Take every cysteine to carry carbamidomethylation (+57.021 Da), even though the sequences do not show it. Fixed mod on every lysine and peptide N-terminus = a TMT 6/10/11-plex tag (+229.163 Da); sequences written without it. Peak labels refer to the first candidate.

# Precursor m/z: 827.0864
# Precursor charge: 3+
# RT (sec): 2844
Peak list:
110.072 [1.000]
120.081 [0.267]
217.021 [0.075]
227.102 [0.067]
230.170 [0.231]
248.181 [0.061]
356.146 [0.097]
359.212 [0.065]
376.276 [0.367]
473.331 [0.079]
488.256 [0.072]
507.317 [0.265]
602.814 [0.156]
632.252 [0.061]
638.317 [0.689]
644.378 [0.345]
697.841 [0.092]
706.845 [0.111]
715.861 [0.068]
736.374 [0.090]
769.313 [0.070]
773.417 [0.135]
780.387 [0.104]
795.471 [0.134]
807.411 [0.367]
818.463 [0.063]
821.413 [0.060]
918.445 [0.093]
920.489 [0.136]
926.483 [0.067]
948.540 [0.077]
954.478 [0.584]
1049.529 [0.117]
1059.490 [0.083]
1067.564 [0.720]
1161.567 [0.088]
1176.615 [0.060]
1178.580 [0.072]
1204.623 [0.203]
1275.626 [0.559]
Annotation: {"110.072": "immonium H", "120.081": "immonium F", "227.102": "internal PE", "230.170": "intact tag", "356.146": "internal PEE", "359.212": "b1", "376.276": "y1", "488.256": "b2", "507.317": "y2", "602.814": "b8^2+", "638.317": "y8^2+", "644.378": "y3", "697.841": "y9-18^2+", "706.845": "y9^2+", "715.861": "b10^2+", "736.374": "b4", "769.313": "internal PEEFEH", "773.417": "y4", "780.387": "b11^2+", "807.411": "b5", "821.413": "parent-17^3+", "918.445": "b13^2+", "920.489": "y5", "926.483": "a6", "954.478": "b6", "1049.529": "y6", "1067.564": "b7", "1178.580": "y7", "1204.623": "b8", "1275.626": "y8"}
Sequence: EEFTAFLHPEEFEHMK
How sure: 0.99
Close rivals: none in contention
Theoretical neutral mass: 2478.2295 Da
Precursor error: +3.2 ppm
Matched intensity: 90%
Backbone bonds with an ion: 14 of 15
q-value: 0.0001
Protein match: Reticulocalbin-1 (Rcn1, D3ZUB0)
Residues: 183-198
Species: Rattus norvegicus
Measured neutral mass: 2478.237 Da
Order not fixed by the main ion series: F3-T4

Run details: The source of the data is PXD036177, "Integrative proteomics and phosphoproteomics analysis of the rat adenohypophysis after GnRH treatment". The sample was taken from Rattus norvegicus. Sample details: material: adenohypophysis; multiplexed conditions: negative control and GnRH (gonadorelin) treated. The peptides come from proteins digested with trypsin. Spectra were recorded on Q Exactive HF using HCD fragmentation.